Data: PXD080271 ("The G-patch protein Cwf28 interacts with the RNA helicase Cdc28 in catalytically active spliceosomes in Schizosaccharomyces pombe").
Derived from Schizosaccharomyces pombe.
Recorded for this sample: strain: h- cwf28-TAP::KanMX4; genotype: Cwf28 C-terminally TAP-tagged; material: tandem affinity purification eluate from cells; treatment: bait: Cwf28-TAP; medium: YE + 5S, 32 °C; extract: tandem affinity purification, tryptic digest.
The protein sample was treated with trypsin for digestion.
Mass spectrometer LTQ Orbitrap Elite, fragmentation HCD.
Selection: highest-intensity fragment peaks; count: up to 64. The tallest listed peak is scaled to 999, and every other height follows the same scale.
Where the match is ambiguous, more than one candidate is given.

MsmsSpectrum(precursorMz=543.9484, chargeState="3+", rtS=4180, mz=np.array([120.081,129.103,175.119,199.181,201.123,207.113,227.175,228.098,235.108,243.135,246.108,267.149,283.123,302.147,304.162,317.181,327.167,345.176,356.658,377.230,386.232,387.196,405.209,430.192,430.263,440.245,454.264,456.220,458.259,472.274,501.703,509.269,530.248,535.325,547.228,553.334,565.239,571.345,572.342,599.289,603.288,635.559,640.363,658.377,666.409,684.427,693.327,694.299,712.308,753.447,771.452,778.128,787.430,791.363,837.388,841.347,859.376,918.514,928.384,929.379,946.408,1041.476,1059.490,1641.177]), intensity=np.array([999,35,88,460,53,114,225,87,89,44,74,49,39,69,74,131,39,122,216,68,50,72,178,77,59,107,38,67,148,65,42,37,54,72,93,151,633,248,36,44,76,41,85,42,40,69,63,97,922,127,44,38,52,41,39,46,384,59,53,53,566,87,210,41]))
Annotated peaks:
- F immonium, 120.081
- y1, 175.119
- a2, 199.181
- int LS, 201.123
- int SF-CO, 207.113
- b2, 227.175
- int STG-H2O, 228.098
- int SF, 235.108
- int STG, 246.108
- y4^2+, 283.123
- y2, 304.162
- int STGV, 345.176
- y5^2+, 356.658
- y3-H2O, 387.196
- y3, 405.209
- y6^2+, 430.192
- b5-H2O, 454.264
- b5, 472.274
- y8^2+, 530.248
- y4-H2O, 547.228
- b6-H2O, 553.334
- y4, 565.239
- b6, 571.345
- y10-H2O^2+, 599.289
- b7, 684.427
- y12-H2O^2+, 693.327
- y5-H2O, 694.299
- y5, 712.308
- b8-H2O, 753.447
- y6, 859.376
- y7-NH3, 929.379
- y7, 946.408
- y8-H2O, 1041.476
- y8, 1059.490
Top candidate: LLSTGVLSFFC(cam)TER [secure, 99%]
PTMs: carbamidomethylation on C11
Error: +0.1 ppm
Explained intensity: 80%
Organism: Schizosaccharomyces pombe